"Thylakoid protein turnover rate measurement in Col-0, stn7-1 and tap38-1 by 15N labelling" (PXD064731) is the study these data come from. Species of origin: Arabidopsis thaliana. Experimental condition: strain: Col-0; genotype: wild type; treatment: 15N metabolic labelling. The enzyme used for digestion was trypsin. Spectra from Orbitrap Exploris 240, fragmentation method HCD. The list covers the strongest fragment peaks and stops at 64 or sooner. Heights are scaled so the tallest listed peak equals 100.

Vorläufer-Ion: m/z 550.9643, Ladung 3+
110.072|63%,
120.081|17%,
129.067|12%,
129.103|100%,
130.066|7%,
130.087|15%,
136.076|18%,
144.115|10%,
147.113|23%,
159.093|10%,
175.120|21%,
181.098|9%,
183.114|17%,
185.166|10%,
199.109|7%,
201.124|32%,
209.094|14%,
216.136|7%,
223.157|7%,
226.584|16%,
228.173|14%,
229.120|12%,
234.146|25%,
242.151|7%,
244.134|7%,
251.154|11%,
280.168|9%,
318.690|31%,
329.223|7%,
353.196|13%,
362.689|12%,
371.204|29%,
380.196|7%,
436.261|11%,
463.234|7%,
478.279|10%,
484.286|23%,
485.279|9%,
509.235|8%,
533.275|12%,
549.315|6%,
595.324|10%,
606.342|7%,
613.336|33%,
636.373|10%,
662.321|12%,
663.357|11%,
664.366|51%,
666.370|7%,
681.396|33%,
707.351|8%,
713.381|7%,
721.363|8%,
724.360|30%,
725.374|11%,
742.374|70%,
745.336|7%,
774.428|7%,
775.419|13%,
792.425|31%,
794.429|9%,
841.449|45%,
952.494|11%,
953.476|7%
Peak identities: 147.113 y1+ +K | 234.146 y2+ +S | 371.204 y3+ +H | 484.286 y4+ +L | 613.336 y5+ +E | 742.374 y6+ +E | 841.449 y7+ +V | 663.357 y11++ | 129.103 y1-H2O+ | 130.087 y1-NH3+ | 216.136 y2-H2O+ | 353.196 y3-H2O+ | 595.324 y5-H2O+ | 724.360 y6-H2O+ | 362.689 y6-H2O++ | 533.275 y9-NH3++ | 209.094 b2-H2O+ | 436.261 b4-H2O+ | 664.366 b6-H2O+ | 792.425 b7-H2O+ | 199.109 a2+ | 201.124 int(DI-CO) | 228.173 int(VK) | 229.120 int(DI) | 242.151 int(IQ) | 380.196 int(ELH) | 509.235 int(EELH) | 681.396 int(PVKDIQ) | 110.072 Imm-H
Top hit: EPVKDIQVEELHSK
Reliability: confident
Other possibilities: -
Mods: none | Calculated monoisotopic mass: 1649.8625 Da | Intensity explained: 67% | Backbone bonds with an ion: 8 of 13 | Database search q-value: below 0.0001 | Neutral mass: 1649.871 Da | Residues whose order the peaks leave open: E1-V3, K4-Q7